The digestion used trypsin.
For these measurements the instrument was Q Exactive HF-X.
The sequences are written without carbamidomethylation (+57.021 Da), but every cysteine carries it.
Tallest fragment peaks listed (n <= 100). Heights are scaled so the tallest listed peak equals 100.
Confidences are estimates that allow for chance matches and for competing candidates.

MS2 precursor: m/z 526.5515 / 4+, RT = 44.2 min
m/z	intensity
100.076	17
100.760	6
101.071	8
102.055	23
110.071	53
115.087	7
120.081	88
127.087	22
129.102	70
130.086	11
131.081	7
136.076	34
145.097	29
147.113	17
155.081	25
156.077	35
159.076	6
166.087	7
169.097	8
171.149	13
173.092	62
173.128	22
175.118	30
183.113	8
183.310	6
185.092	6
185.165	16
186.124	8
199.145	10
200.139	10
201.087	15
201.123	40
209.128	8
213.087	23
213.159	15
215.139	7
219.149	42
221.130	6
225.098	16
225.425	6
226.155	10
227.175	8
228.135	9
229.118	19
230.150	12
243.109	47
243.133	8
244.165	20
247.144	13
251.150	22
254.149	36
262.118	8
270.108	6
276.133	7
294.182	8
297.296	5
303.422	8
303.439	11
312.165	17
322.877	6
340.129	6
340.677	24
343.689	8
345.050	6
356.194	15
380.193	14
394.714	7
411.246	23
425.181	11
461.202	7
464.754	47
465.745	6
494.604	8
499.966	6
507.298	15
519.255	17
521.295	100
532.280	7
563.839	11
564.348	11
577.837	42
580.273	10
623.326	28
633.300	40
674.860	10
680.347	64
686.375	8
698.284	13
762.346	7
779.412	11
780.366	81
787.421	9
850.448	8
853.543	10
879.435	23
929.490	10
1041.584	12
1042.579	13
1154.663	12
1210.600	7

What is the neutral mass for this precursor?
That works out to 2102.177 Da: (m/z − 1.00728) × 4.

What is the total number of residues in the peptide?
Residue count: 20.

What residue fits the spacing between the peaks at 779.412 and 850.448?
The match is alanine (A): gap 71.036, residue mass 71.037.

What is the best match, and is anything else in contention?
AAGHVLHLELLVAVGPDVHR, probability 99%

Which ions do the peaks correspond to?
b10²⁺: 521.295
y6: 680.347
immonium H: 110.071
b9²⁺: 464.754
b11²⁺: 577.837
int VGP: 254.149
y1: 175.118
y5: 623.326
y6²⁺: 340.677
immonium E: 102.055
y3: 411.246
y5²⁺: 312.165
int HLE: 380.193
b10 13C: 1042.579
b10: 1041.584
b11: 1154.663
y7: 779.412
int AVG: 228.135
b7: 686.375
y8: 850.448
b7²⁺: 343.689
a2: 115.087
int GPD: 270.108